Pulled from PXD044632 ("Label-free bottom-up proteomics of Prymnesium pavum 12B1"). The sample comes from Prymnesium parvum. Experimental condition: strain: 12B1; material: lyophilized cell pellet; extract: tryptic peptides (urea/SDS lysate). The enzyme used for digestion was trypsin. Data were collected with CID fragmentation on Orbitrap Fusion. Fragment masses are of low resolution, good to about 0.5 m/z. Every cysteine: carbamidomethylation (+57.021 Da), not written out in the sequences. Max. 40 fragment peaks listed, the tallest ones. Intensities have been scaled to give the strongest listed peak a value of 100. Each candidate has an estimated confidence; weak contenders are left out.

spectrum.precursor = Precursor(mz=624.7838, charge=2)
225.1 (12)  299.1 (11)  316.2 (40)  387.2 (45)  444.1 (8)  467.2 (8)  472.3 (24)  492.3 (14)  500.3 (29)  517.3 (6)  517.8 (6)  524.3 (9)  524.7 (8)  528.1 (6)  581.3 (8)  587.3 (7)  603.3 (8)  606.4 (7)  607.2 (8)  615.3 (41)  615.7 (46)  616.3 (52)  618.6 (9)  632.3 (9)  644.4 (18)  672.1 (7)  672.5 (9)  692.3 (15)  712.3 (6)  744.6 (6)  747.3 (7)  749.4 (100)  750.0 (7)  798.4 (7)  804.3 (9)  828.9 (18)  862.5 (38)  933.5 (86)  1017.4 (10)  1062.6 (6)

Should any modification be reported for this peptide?
None to report.

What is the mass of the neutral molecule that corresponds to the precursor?
A neutral mass of 1247.553 Da follows from (m/z − 1.00728) × 2.

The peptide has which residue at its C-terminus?
The residue is arginine (R).

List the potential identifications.
WEAIGAEMEGR
Est. probability: 0.99

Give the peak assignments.
749.4: y7 | 933.5: y9 | 616.3: p-H2O 2+ | 387.2: b3 | 316.2: b2 | 862.5: y8 | 500.3: b4 | 472.3: a4 | 692.3: y6 | 492.3: y4 | 299.1: b2-NH3 | 1017.4: b9 | 467.2: y9 2+ | 603.3: y5-H2O | 1062.6: y10

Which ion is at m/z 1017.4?
The annotation at m/z 1017.4 is b9, which stands for the first 9 residues (WEAIGAEME), charge 1+.

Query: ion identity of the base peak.
Identity of m/z 749.4: y7 - the last 7 residues (GAEMEGR), charge 1+.

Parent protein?
Uncharacterized protein (AB1Y20_006381, A0AB34J2I2), residues 110 to 120.

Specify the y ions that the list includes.
y4, y6, y7, y8, y9 and y10.